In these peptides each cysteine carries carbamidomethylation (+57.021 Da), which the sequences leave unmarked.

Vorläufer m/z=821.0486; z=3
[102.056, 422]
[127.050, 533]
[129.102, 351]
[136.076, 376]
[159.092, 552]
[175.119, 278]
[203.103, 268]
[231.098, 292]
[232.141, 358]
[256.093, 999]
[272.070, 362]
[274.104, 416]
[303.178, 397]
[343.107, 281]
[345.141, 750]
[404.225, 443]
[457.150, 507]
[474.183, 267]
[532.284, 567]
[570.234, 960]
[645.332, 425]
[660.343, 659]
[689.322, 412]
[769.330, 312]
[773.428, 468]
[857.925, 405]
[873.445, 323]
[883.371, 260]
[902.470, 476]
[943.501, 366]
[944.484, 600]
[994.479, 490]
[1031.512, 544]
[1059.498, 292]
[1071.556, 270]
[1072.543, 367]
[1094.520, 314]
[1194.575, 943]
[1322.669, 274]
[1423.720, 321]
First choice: (carb)-TEAESWYQTKYEELQQTAGR
Estimated confidence: probable
Runners-up: -
Chemical formula: C106H157N29O39 | Precursor error: +1.9 ppm | Matched intensity: 60% | Bonds covered: 16 of 19 | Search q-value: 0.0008 | From protein: Keratin, type II cytoskeletal 5 (KRT5, P13647) | Observed mass: 2460.124 Da
Assignments: y1 175.119 | y2 232.141 | y3 303.178 | y4 404.225 | y5 532.284 | y6 660.343 | y7 773.428 | y8 902.470 | y9 1031.512 | y10 1194.575 | y11 1322.669 | y12 1423.720 | y14(2+) 857.925 | y16(2+) 994.479 | y18(2+) 1094.520 | b2 274.104 | b3 345.141 | b4 474.183 | b2-H2O 256.093 | imm. E 102.056 | imm. Y 136.076 | imm. W 159.092

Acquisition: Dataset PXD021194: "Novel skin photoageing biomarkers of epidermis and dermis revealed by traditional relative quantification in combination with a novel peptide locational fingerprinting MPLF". Source species: Homo sapiens. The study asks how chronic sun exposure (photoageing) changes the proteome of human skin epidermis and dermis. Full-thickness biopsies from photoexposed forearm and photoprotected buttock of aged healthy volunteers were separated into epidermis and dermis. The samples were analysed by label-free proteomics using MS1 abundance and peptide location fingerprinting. The sample: material: skin epidermis. Cleavage enzyme: trypsin. Instrument = Q Exactive; fragmentation = HCD.